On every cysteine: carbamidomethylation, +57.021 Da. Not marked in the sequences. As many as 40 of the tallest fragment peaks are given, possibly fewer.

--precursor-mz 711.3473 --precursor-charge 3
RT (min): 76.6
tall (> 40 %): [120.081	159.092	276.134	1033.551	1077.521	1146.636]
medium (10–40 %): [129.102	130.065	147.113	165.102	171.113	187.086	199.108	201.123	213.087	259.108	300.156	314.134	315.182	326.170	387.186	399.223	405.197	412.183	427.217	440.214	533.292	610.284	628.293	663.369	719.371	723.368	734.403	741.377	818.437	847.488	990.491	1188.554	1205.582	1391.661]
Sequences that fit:
#1 TPDINSLWQSGDVWKEEK (99%)
Modifications: none
Chemical formula: C95H142N24O32
Mass error: -1.0 ppm
Intensity explained: 59%
Backbone bonds with an ion: 13 of 17
From protein: Sterile alpha motif domain-containing protein 9 (SAMD9, Q5K651)
Position in protein: 1505-1522
Species: Homo sapiens
Residues the ladder does not order: T1-P2, N5-S6, G11-D12
Peak annotations:
  159.092 W immonium
  1077.521 y9
  719.371 y5
  213.087 internal PD
  314.134 b3
  533.292 y4
  171.113 a2
  1188.554 y10-NH3
  129.102 y1-H2O
  723.368 b7-H2O
  147.113 y1
  990.491 y8
  440.214 internal PDIN
  741.377 b7
  628.293 b6
  387.186 y3-H2O
  399.223 a4
  818.437 y6
  405.197 y3
  1391.661 y11
  427.217 b4
  610.284 b6-H2O
  326.170 internal PDI
  1205.582 y10
  199.108 b2
  201.123 internal SL
  315.182 internal WK
Another precursor seems to contribute: FQIGELANTLTSK, charge 2, m/z 711.39; its peaks: b2 276.134, y6 663.369, y7 734.403, y8 847.488, y10 1033.551, y11 1146.636

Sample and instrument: Origin (species): Homo sapiens. The sample: clinical group: histologically normal; time: adult; material: CD8+ T cells; extract: SDS-PAGE gel protein fractionation; method: gel fractionation, LTQ Orbitrap Elite; fraction: 05. Digestion protease: trypsin. The spectra were recorded with HCD fragmentation.